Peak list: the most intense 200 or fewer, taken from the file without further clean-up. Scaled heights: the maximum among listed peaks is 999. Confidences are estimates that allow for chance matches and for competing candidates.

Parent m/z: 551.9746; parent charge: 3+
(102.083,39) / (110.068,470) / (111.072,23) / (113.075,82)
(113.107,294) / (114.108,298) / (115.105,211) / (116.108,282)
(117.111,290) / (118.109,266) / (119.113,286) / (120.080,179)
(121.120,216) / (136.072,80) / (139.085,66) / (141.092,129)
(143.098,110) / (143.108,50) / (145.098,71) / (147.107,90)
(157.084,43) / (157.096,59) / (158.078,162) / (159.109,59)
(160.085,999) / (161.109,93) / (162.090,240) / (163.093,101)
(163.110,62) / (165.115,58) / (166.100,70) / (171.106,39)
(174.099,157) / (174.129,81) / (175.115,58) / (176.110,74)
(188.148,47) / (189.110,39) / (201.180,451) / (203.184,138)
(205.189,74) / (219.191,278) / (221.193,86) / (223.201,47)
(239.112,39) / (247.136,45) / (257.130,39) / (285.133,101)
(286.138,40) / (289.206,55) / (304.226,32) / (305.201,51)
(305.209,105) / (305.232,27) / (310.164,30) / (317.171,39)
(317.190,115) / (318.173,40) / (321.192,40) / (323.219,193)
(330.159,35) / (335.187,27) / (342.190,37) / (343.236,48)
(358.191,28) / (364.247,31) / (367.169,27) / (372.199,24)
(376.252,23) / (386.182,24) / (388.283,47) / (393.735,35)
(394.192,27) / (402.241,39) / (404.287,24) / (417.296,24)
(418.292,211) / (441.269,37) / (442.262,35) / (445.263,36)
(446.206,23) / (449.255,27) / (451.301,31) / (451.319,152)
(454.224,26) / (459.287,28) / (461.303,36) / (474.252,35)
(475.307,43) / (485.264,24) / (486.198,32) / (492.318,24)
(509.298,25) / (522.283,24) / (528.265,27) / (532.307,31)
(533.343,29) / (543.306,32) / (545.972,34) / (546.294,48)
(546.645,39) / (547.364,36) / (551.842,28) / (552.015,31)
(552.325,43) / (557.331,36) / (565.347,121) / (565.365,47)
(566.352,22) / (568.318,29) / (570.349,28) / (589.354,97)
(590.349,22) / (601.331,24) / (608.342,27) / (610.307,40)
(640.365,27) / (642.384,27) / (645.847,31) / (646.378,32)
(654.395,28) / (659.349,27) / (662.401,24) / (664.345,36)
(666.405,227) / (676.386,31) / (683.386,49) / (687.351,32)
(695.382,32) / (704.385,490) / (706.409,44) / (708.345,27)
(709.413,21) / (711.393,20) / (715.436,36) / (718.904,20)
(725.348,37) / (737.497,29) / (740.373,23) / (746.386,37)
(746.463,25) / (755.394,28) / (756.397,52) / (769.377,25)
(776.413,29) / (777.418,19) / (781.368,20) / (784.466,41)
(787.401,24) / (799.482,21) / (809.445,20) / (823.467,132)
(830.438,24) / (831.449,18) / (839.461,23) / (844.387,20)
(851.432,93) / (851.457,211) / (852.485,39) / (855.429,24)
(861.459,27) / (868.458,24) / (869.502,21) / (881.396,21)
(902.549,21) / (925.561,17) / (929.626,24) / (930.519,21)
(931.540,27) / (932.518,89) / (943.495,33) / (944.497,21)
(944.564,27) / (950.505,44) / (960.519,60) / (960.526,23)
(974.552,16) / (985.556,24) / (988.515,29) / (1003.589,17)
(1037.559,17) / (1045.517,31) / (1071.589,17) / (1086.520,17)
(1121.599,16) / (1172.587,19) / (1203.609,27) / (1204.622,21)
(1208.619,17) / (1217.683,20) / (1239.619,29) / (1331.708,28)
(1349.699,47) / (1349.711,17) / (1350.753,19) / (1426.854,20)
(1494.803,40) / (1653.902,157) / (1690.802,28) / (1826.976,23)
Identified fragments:
| m/z | ion |
|---|---|
| 451.319 | y1 |
| 565.365 | y2 |
| 666.405 | y3 |
| 402.241 | y4 2+ |
| 418.292 | b1 |
| 589.354 | b3 |
| 704.385 | b4 |
| 851.457 | b5 |
| 988.515 | b6 |
| 1203.609 | b8 |
| 932.518 | y5-H2O |
| 610.307 | y8-NH3 2+ |
| 687.351 | b4-NH3 |
| 960.519 | a6 |
| 545.972 | precursor-H2O 3+ |
| 546.294 | precursor-NH3 3+ |
| 386.182 | FHT internal |
| 110.068 | imm(H) |
| 113.107 | reporter ion |
| 114.108 | reporter ion |
| 115.105 | reporter ion |
| 116.108 | reporter ion |
| 117.111 | reporter ion |
| 118.109 | reporter ion |
| 119.113 | reporter ion |
| 121.120 | reporter ion |
| 111.072 | imm(H) 13C |
| 1204.622 | b8 13C |
Candidates:
1. (itraq8)-LGNDFHTNK(itraq8), secure
Intensity explained: 33%
Bond coverage: 7 of 8
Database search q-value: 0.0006
Protein: Small ribosomal subunit protein eS17 (Rps17, P63276)
Taxon: Mus musculus
Observed mass: 1652.902 Da
Order not fixed by the main ion series: G2-N3

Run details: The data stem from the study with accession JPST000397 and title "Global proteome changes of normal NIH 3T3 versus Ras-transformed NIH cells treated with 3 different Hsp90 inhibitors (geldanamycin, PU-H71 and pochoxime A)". Taxonomy: Mus musculus. Sample conditions: material: cultured fibroblast cells; time: 24 h treatment; medium: DMEM with 10% fetal bovine serum; mixed in run: normal NIH-3T3 and Ras-transformed NIH-3T3 cells treated with vehicle (DMSO), geldanamycin, PU-H71 or pochoxime A. Digestion was done with trypsin. Data were collected on TripleTOF 5600.